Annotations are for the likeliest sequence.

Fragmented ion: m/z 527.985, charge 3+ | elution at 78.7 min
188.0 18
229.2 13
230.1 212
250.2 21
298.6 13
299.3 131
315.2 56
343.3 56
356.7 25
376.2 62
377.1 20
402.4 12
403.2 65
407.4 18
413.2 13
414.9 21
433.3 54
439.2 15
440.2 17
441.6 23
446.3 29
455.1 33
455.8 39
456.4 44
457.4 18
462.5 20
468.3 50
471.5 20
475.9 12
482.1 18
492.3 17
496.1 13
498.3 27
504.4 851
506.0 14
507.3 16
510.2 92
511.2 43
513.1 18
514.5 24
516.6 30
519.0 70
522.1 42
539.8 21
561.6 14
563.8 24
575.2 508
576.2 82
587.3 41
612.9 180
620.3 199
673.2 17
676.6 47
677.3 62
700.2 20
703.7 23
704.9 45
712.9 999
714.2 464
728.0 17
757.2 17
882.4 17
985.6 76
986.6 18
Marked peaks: 504.4 = y3 or b7^2+, 575.2 = y4 or b9^2+, 620.3 = y10^2+, 376.2 = y1, 315.2 = a1, 343.3 = b1, 433.3 = y2, 456.4 = b2, 522.1 = parent-18^3+, 587.3 = b3, 498.3 = y8^2+, 356.7 = y5^2+, 563.8 = y9^2+, 441.6 = y7^2+, 539.8 = b8^2+, 377.1 = y1 iso1, 457.4 = b2 iso1
Peptide: (+229.16)-ILMLGLDAAGK(+229.16) with a sodium ion in place of a proton (+21.982 Da) (unlocalised) (good)
Protein: ADP-ribosylation factor 6 (ARF6, P62330)
Precursor neutral mass: 1580.933 Da

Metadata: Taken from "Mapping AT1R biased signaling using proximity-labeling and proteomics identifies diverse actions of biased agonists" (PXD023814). The sample under study is from Homo sapiens. Sample details: material: cells (streptavidin-enriched proximity-labeled proteins); genotype: doxycycline-inducible AT1R-APEX overexpression; extract: biotin-streptavidin enrichment; method: TMT multiplexed labeling, Orbitrap. Proteolysis: trypsin. The data were collected using CID fragmentation. Low-resolution MS/MS; allow 0.5 m/z on fragment masses.